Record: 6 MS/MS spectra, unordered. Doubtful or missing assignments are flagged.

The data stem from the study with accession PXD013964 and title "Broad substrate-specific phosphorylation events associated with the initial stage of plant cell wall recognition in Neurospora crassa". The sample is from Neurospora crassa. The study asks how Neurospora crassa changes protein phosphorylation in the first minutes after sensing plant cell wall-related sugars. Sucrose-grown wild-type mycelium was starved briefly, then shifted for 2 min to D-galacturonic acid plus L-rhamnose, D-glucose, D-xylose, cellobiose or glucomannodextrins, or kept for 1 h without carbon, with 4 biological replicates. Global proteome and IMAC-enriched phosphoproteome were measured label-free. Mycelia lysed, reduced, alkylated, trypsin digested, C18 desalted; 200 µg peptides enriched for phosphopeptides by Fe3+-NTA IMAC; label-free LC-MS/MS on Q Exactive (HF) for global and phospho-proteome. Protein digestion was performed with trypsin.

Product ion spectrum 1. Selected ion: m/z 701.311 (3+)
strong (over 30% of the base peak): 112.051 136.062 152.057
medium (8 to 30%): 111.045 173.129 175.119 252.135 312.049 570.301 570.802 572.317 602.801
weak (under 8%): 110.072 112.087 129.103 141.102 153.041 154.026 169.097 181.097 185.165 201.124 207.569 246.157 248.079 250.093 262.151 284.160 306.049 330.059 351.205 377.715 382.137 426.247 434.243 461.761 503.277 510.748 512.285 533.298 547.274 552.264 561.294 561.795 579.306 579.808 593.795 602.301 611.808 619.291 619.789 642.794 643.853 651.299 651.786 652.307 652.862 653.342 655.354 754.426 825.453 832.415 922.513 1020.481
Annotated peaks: 129.103 -> y1-H2O, 547.274 -> y5
Call: ASSTTGSAAAAAAGGGPTS(ph)PSESK selected as M+1
ID confidence: 30%
Not ruled out: ASSTTGSAAAAAAGGGPT(ph)SPSESK selected as M+1 (prob. 5%)
The site of the modification is ambiguous.

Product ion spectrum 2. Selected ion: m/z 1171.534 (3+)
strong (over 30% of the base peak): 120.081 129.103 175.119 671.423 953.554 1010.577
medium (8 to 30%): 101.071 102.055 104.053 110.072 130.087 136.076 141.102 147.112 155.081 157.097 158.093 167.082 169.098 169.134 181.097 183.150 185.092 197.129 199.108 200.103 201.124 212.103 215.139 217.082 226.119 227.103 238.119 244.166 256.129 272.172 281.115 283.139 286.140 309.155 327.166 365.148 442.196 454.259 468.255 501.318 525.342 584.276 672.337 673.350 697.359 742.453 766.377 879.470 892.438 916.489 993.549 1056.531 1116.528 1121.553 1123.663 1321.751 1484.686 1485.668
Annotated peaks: 1010.577 -> y11, 175.119 -> y1, 953.554 -> y10, 671.423 -> y7, 501.318 -> y5, 169.098 -> PA internal, 1123.663 -> y12, 141.102 -> PA-CO internal, 1484.686 -> b13-H3PO4, 256.129 -> PAS internal, 879.470 -> b8-H3PO4, 283.139 -> PNA internal, 238.119 -> PAS-H2O internal, 212.103 -> NP internal, 742.453 -> y8, 584.276 -> b5, 181.097 -> PT-H2O internal, 442.196 -> PASAD internal, 327.166 -> PASA internal, 155.081 -> GP internal, 1485.668 -> b29-H3PO4^2, 1321.751 -> y14, 102.055 -> E immonium, 697.359 -> b6, 199.108 -> PT internal, 916.489 -> y20-H3PO4^2, 217.082 -> b2, 227.103 -> EP internal, 766.377 -> b7-H3PO4, 215.139 -> TL internal, 993.549 -> y11-NH3, 158.093 -> y1-NH3, 104.053 -> M immonium, 197.129 -> TL-H2O internal
Call: SENPRIS(ph)IEESMEPASADS(ph)PTLGPNAGLGGLVR selected as M+1
ID confidence: 55%
Not ruled out: SENPRIS(ph)IEESMEPAS(ph)ADSPTLGPNAGLGGLVR selected as M+1 (prob. 15%); SENPRISIEES(ph)MEPASADS(ph)PTLGPNAGLGGLVR selected as M+1 (prob. 15%)
The site of the modification is ambiguous.

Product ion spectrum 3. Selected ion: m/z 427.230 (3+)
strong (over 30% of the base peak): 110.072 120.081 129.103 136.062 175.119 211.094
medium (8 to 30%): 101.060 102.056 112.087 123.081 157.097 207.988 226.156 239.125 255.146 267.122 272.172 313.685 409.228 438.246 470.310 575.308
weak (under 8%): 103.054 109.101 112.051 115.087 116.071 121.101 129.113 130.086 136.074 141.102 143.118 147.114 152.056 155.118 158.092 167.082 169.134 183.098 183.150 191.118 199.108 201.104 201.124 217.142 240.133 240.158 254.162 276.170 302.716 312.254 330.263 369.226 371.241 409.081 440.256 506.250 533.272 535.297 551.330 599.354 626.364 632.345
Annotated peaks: 120.081 -> F immonium, 175.119 -> y1, 272.172 -> y2, 102.056 -> E immonium, 255.146 -> y2-NH3, 470.310 -> y4, 112.087 -> R-NH3 immonium, 409.228 -> y7^2, 158.092 -> y1-NH3, 276.170 -> b2, 129.113 -> R immonium, 371.241 -> y3, 254.162 -> y2-H2O, 599.354 -> y5, 533.272 -> b5
Call: KFGEAFEVVPR selected as M+1
ID confidence: 90%
Molecular formula: C60H91N15O16
Order not fixed by the main ion series: K1-F2, G3-E4

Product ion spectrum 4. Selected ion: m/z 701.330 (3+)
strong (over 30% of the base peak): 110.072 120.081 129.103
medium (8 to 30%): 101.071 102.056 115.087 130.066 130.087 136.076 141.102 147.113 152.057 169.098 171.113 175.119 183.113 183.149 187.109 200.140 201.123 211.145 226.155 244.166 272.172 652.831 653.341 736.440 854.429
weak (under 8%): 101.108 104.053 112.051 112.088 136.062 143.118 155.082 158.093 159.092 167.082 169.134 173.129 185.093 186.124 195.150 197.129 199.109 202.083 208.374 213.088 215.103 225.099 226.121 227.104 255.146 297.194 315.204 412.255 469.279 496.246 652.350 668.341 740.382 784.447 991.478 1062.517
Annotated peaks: 110.072 -> H immonium, 175.119 -> y1, 854.429 -> y8, 200.140 -> b2, 101.071 -> Q immonium, 183.113 -> b2-NH3, 653.341 -> y6, 991.478 -> y9, 1062.517 -> y10, 104.053 -> M immonium, 740.382 -> y7, 112.088 -> R-NH3 immonium, 496.246 -> y9^2, 101.108 -> a1, 412.255 -> IQVA internal, 158.093 -> y1-NH3, 668.341 -> prec-H3PO4^3
Call: KAS(ph)MNSIQVAHNSNGHGLR selected as M+1
ID confidence: 55%
Not ruled out: KASMNS(ph)IQVAHNSNGHGLR selected as M+1 (prob. 30%)
The site of the modification is ambiguous.

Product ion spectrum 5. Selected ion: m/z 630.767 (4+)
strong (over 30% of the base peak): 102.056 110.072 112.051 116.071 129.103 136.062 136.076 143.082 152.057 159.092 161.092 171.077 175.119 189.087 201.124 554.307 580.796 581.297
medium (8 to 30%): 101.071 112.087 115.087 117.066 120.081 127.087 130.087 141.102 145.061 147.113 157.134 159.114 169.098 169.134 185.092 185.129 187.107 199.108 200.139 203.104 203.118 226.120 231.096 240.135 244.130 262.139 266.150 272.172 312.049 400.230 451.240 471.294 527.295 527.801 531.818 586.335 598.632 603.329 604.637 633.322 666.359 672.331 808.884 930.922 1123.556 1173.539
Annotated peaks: 129.103 -> y1-H2O, 102.056 -> E immonium, 159.092 -> W immonium, 244.130 -> b3, 145.061 -> b2, 147.113 -> y1, 262.139 -> y2, 226.120 -> b3-H2O, 117.066 -> a2, 130.087 -> y1-NH3, 633.322 -> y5, 808.884 -> y13-H3PO4^2, 187.107 -> y3-NH3^2, 1173.539 -> y10-H3PO4, 930.922 -> y15-H3PO4^2
Call: SGVSTEDEWEKVS(ph)ENENEKDK selected as M+1
ID confidence: 90%
Molecular formula: C100H156N27O47P
Order not fixed by the main ion series: S1-G2, S4-E16, N17-K19

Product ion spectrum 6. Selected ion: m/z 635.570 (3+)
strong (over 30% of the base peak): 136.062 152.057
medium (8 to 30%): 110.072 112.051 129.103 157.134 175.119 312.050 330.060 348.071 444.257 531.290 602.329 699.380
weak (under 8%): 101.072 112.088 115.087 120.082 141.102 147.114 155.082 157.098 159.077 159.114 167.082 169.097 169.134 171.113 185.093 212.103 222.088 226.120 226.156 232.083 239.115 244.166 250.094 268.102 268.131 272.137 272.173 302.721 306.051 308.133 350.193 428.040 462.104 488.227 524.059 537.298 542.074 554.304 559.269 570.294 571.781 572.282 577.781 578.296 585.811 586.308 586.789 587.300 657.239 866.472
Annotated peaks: 699.380 -> y7, 175.119 -> y1, 531.290 -> y5, 444.257 -> y4, 602.329 -> y6, 657.239 -> b5, 488.227 -> b4-H3PO4, 350.193 -> y7^2, 272.137 -> b2, 120.082 -> F immonium, 559.269 -> b5-H3PO4, 112.088 -> R-NH3 immonium
Call: RDS(ph)FAS(ph)S(ph)TNPASPTAR
ID confidence: 35%
Not ruled out: RDS(ph)FASS(ph)T(ph)NPASPTAR (prob. 30%); RDS(ph)FAS(ph)ST(ph)NPASPTAR (prob. 30%)
The site of the modification is ambiguous.